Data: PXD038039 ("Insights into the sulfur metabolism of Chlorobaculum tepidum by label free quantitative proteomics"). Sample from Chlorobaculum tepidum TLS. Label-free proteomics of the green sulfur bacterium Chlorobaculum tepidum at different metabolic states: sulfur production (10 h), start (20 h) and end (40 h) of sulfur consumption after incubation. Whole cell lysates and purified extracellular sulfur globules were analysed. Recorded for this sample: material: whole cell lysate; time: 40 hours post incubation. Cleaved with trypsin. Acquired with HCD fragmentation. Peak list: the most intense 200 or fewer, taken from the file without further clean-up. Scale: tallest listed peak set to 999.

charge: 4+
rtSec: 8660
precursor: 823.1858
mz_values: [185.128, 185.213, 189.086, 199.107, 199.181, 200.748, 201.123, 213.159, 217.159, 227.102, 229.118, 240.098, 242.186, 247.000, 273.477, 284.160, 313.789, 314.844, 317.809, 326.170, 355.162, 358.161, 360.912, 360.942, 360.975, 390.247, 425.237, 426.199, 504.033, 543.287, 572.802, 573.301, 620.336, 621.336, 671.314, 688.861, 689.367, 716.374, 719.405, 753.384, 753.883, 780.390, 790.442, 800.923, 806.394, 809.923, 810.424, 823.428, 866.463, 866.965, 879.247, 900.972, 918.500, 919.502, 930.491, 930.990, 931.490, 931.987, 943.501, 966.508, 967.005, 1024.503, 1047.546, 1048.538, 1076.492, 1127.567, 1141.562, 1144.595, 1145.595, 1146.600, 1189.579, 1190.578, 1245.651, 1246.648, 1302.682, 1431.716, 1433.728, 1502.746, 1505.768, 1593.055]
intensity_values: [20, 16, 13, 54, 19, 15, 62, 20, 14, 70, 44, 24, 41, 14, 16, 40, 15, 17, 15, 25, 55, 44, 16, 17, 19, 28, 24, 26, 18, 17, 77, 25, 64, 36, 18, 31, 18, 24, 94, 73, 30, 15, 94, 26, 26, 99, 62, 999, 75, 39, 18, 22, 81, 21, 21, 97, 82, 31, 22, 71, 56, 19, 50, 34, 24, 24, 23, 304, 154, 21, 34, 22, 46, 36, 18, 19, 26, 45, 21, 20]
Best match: TSIKPEVVVGNHDELLEALTPEQAVTESKR [99%]
Molecular formula: C142H237N39O50
Monoisotopic mass: 3288.7201 Da
Mass error: -1.8 ppm
Bond coverage: 15 of 29
Protein match: Iron-sulfur cluster-binding protein, gltD family (CT0854, Q8KE38)
Precursor neutral mass: 3288.714 Da
Peak assignments:
* 390.247 = y3 +SKR
* 620.336 = y5 +TE
* 719.405 = y6 +V
* 790.442 = y7 +A
* 918.500 = y8 +Q
* 1047.546 = y9 +E
* 1144.595 = y10 +P
* 572.802 = y10^2+
* 1245.651 = y11 +T
* 189.086 = b2 +TS
* 688.861 = b13^2+
* 1505.768 = b14 +E
* 753.384 = b14^2+
* 809.923 = b15^2+ +L
* 866.463 = b16^2+ +L
* 930.990 = b17^2+ +E
* 966.508 = b18^2+ +A
* 1127.567 = y10-NH3
* 284.160 = b3-H2O
* 800.923 = b15-H2O^2+
* 185.128 = internal AL
* 199.107 = internal TP
* 201.123 = internal SI
* 227.102 = internal PE
* 229.118 = internal EV
* 242.186 = internal IK
* 326.170 = internal PEV
* 355.162 = internal PEQ
* 358.161 = internal DEL
* 425.237 = internal PEVV
* 426.199 = internal PEQA
* 573.301 = y10^2+ iso1
* 621.336 = y5 iso1
* 689.367 = b13^2+ iso1
* 753.883 = b14^2+ iso1
* 810.424 = b15^2+ iso1
* 866.965 = b16^2+ iso1
* 919.502 = y8 iso1
* 931.490 = b17^2+ iso1
* 931.987 = b17^2+ iso2
* 967.005 = b18^2+ iso1
* 1145.595 = y10 iso1
* 1146.600 = y10 iso2
* 1246.648 = y11 iso1